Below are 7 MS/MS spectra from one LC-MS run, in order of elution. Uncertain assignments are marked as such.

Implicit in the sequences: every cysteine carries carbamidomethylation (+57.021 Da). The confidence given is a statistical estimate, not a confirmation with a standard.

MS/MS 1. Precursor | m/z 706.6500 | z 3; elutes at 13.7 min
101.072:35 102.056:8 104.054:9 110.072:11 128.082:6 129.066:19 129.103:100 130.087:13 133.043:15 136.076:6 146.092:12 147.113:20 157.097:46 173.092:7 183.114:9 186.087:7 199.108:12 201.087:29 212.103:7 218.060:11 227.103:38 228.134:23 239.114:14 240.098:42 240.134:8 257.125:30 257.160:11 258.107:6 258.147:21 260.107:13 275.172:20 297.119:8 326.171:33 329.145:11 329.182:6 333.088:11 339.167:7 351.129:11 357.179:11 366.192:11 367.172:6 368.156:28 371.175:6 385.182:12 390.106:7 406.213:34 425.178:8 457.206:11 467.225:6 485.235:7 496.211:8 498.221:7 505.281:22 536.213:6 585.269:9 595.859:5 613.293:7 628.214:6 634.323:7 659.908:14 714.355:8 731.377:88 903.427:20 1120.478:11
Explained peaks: 147.113 = y1 +K, 275.172 = y2 +Q, 406.213 = y3 +M, 505.281 = y4 +V, 634.323 = y5 +E, 731.377 = y6 +P, 366.192 = y6²⁺, 903.427 = y8 +GD, 1120.478 = y10 +GC, 157.097 = b2 +GV, 228.134 = b3 +A, 357.179 = b4 +E, 485.235 = b5 +Q, 613.293 = b6 +Q, 130.087 = y1-NH3, 257.160 = y2-H2O, 258.147 = y2-NH3, 714.355 = y6-NH3, 339.167 = b4-H2O, 467.225 = b5-H2O, 129.103 = a2, 329.182 = a4, 173.092 = internal-AE-CO, 186.087 = internal-QG, 199.108 = internal-PE-CO, 201.087 = internal-AE, 218.060 = internal-GC, 227.103 = internal-PE, 240.098 = internal-EQ-H2O, 257.125 = internal-QQ, 258.107 = internal-EQ, 260.107 = internal-MQ, 326.171 = internal-PEV, 329.145 = internal-AEQ, 333.088 = internal-CGD, 385.182 = internal-QQQ, 390.106 = internal-GCGD, 457.206 = internal-AEQQ, 585.269 = internal-PEVMQ, 101.072 = immonium Q, 102.056 = immonium E, 104.054 = immonium M, 133.043 = immonium C(cam)
Best hit: GVAEQQQQQGCGDPEVMQK at M+1
ID confidence: 80%
Other possibilities: something unlisted, 20%

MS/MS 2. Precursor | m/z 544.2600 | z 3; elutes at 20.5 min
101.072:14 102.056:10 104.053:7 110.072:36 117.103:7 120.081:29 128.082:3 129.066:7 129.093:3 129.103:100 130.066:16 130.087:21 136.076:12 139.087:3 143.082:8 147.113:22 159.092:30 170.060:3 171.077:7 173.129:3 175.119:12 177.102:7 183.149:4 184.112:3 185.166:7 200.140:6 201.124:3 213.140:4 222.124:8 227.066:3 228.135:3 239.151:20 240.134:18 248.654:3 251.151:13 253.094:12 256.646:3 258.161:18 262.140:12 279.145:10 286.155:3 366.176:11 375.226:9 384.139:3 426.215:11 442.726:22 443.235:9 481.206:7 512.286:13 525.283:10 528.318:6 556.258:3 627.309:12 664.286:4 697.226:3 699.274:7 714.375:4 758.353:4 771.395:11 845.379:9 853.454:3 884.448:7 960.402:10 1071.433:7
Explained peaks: 147.113 = y1 +K, 262.140 = y2 +D, 375.226 = y3 +L, 512.286 = y4 +H, 256.646 = y4²⁺, 627.309 = y5 +D, 758.353 = y6 +M, 845.379 = y7 +S, 960.402 = y8 +D, 443.235 = b3 +QKW, 222.124 = b3²⁺, 129.103 = y1-H2O, 130.087 = y1-NH3, 1071.433 = y9-NH3, 239.151 = b2-H2O, 240.134 = b2-NH3, 426.215 = b3-NH3, 525.283 = b4-NH3, 101.072 = a1, 200.140 = internal-VQ-CO, 228.135 = internal-VQ, 251.151 = internal-HL, 253.094 = internal-DH, 258.161 = internal-WV-CO, 286.155 = internal-WV, 366.176 = internal-DHL, 481.206 = internal-DHLD, 104.053 = immonium M, 110.072 = immonium H, 159.092 = immonium W
Best hit: QKWVQDSMDHLDK at M+1
ID confidence: 90%
Mods: none | Cleavages seen: 9 of 12 | Source protein: C-C motif chemokine 2 (CCL2, P13500)

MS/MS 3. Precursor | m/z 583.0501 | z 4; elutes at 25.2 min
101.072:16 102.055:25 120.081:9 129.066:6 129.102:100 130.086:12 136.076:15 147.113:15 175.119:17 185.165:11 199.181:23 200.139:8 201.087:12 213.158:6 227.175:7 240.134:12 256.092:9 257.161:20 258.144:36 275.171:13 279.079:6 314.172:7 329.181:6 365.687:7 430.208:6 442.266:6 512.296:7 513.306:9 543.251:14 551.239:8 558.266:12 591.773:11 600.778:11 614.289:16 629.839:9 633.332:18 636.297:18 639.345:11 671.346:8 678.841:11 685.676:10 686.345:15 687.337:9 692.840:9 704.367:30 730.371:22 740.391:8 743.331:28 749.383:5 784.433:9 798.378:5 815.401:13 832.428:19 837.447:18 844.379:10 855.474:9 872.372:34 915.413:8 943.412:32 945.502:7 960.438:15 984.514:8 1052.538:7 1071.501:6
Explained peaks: 147.113 = y1 +K, 275.171 = y2 +Q, 633.332 = y5 +SRD, 704.367 = y6 +A, 832.428 = y7 +Q, 945.502 = y8 +L, 629.839 = y11²⁺ +EAL, 543.251 = b4, 614.289 = b5 +A, 743.331 = b6 +E, 872.372 = b7 +E, 943.412 = b8 +A, 1071.501 = b9 +K, 600.778 = b10²⁺ +E, 636.297 = b11²⁺ +A, 692.840 = b12²⁺ +L, 749.383 = b13²⁺ +L, 685.676 = b18³⁺, 129.102 = y1-H2O, 130.086 = y1-NH3, 257.161 = y2-H2O, 258.144 = y2-NH3, 687.337 = y6-NH3, 815.401 = y7-NH3, 591.773 = b10-H2O²⁺, 102.055 = a1, 844.379 = a7, 915.413 = a8, 199.181 = internal-LL-CO, 200.139 = internal-AK, 201.087 = internal-EA, 227.175 = internal-LL, 314.172 = internal-EAL, 329.181 = internal-EAK, 442.266 = internal-KEAL, 101.072 = immonium Q
Best hit: ERQEAEEAKEALLQASRDQK
ID confidence: 98%
Mods: none | Error: +1.9 ppm | Cleavages seen: 14 of 19 | Source protein: Moesin (MSN, P26038)

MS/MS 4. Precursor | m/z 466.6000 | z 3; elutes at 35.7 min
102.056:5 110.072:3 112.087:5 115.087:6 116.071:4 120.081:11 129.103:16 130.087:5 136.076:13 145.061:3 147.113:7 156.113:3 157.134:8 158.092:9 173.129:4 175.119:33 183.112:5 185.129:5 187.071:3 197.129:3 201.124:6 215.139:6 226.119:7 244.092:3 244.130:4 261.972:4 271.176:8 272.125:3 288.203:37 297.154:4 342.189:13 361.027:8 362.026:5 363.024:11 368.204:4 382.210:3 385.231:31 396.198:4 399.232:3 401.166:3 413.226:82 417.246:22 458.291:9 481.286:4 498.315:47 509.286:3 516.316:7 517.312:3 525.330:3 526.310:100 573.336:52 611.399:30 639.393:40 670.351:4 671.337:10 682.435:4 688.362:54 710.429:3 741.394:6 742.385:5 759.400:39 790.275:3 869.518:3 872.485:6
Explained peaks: 175.119 = y1 +R, 288.203 = y2 +L, 417.246 = y3 +E, 516.316 = y4 +V, 573.336 = y5 +G, 688.362 = y6 +N(deam), 759.400 = y7 +A, 872.485 = y8 +L, 342.189 = b3 +RAN, 413.226 = b4 +A, 526.310 = b5 +L, 639.393 = b6 +L, 710.429 = b7 +A, 158.092 = y1-NH3, 271.176 = y2-NH3, 399.232 = y3-H2O, 670.351 = y6-H2O, 671.337 = y6-NH3, 741.394 = y7-H2O, 396.198 = b4-NH3, 509.286 = b5-NH3, 385.231 = a4, 498.315 = a5, 611.399 = a6, 682.435 = a7, 157.134 = internal-AL-CO, 185.129 = internal-AL, 187.071 = internal-AN(deam), 244.092 = internal-AN(deam)G, 272.125 = internal-N(deam)GV, 401.166 = internal-N(deam)GVE, 102.056 = immonium E, 112.087 = immonium R-NH3
Best hit: RANALLAN(deam)GVELR
ID confidence: 99%
Mods: deamidation on N8 | Error: -0.4 ppm | Cleavages seen: 10 of 12 | Source protein: Tumor necrosis factor (TNF, P01375)

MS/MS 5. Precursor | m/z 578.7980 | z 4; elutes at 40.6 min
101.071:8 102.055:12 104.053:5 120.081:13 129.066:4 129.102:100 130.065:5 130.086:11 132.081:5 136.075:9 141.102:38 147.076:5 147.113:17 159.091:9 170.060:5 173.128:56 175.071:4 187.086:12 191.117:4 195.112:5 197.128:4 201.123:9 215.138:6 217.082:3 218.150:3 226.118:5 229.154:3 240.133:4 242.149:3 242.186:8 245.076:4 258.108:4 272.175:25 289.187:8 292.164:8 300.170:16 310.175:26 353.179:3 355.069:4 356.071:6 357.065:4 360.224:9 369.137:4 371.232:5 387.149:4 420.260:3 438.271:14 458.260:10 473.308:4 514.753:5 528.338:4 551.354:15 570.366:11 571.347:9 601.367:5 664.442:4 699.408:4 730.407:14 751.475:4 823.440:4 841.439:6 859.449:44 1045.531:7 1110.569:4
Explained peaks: 147.113 = y1 +K, 310.175 = y2 +Y, 438.271 = y3 +K, 551.354 = y4 +I, 664.442 = y5 +L, 751.475 = y6 +S, 1110.569 = y9 +DDE, 201.123 = b2 +SL, 458.260 = b4 +KE, 571.347 = b5 +L, 699.408 = b6 +Q, 129.102 = y1-H2O, 130.086 = y1-NH3, 292.164 = y2-H2O, 147.076 = y2-NH3²⁺, 420.260 = y3-H2O, 173.128 = a2, 101.071 = immonium Q, 102.055 = immonium E, 104.053 = immonium M, 136.075 = immonium Y
Best hit: SLKELQEMDKDDESLIKYK
ID confidence: 99%
Mods: none | Error: +0.5 ppm | Cleavages seen: 11 of 18 | Source protein: Rho GDP-dissociation inhibitor 2 (ARHGDIB, P52566)

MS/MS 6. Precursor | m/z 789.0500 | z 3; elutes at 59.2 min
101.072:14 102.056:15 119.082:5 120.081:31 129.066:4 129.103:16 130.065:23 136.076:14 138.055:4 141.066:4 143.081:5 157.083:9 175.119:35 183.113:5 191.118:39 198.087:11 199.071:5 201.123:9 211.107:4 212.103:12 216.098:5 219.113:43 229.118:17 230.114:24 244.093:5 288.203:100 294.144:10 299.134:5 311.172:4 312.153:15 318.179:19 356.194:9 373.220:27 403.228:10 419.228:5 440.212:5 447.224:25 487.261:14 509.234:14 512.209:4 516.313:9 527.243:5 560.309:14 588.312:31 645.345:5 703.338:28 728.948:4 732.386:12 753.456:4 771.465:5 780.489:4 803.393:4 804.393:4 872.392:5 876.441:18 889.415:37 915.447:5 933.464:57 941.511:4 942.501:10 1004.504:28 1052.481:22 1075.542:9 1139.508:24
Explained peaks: 175.119 = y1 +R, 288.203 = y2 +I, 403.228 = y3 +D, 516.313 = y4 +I, 732.386 = y6 +SE, 876.441 = y8 +SG, 933.464 = y9 +G, 1004.504 = y10 +A, 1075.542 = y11 +A, 219.113 = b2 +AF, 318.179 = b3 +V, 447.224 = b4 +E, 560.309 = b5 +I, 803.393 = b7 +NE, 915.447 = y9-H2O, 191.118 = a2, 419.228 = a4, 129.066 = internal-AG, 143.081 = internal-AA, 198.087 = internal-AGS-H2O, 201.123 = internal-VE-CO, 211.107 = internal-VE-H2O, 216.098 = internal-AGS, 229.118 = internal-VE, 244.093 = internal-NE, 101.072 = immonium Q, 102.056 = immonium E, 120.081 = immonium F, 804.393 = b7 iso1
Best hit: AFVEINEQGTEAAAGSGSEIDIR at M+1
ID confidence: 90%
Mods: none | Cleavages seen: 14 of 22 | Source protein: Serpin B10 (SERPINB10, P48595)

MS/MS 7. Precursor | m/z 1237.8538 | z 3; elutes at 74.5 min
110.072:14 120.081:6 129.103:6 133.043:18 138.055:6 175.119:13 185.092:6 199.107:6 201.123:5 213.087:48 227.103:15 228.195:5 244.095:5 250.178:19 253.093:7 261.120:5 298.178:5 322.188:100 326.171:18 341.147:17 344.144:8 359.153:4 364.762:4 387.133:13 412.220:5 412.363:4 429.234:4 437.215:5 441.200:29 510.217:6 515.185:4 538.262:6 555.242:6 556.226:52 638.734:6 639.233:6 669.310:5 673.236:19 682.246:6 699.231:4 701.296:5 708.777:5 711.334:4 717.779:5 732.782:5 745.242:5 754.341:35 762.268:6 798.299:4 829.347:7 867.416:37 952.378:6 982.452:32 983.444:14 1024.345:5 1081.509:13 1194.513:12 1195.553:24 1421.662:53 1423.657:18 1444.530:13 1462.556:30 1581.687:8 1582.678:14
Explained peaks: 175.119 = y1 +R, 322.188 = y2 +F, 437.215 = y3 +D, 538.262 = y4 +T, 754.341 = y6 +SE, 867.416 = y7 +I, 982.452 = y8 +D, 1081.509 = y9 +V, 1195.553 = y10 +N, 1421.662 = y12 +PE, 711.334 = y12²⁺, 1581.687 = y13 +C, 244.095 = b3 +GDA, 762.268 = b7, 638.734 = b11²⁺, 682.246 = b12²⁺ +S, 1462.556 = b13 +V, 261.120 = y4-NH3²⁺, 515.185 = b5-NH3, 745.242 = b7-NH3, 673.236 = b12-H2O²⁺, 1444.530 = b13-H2O, 185.092 = internal-PD-CO, 199.107 = internal-PE-CO, 201.123 = internal-IS, 213.087 = internal-PD, 227.103 = internal-PE, 253.093 = internal-DH, 326.171 = internal-PDI, 341.147 = internal-PEN, 344.144 = internal-DID, 387.133 = internal-CPE, 441.200 = internal-PDID, 555.242 = internal-PENVD, 556.226 = internal-PDIDD, 669.310 = internal-PDIDDI, 110.072 = immonium H, 120.081 = immonium F, 133.043 = immonium C(cam), 639.233 = b11²⁺ iso1, 1582.678 = y13 iso1
Best hit: GDACKDDFDHDSVPDIDDICPENVDISETDFR
ID confidence: 99%
Mods: only the fixed ones | Error: +3.6 ppm | Cleavages seen: 16 of 31 | Source protein: Thrombospondin-1 (THBS1, P07996)

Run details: The sample originates from Homo sapiens. Sample details: material: PBMC supernatant (secretome). The peptides result from digestion with trypsin. For these spectra the fragmentation method was HCD.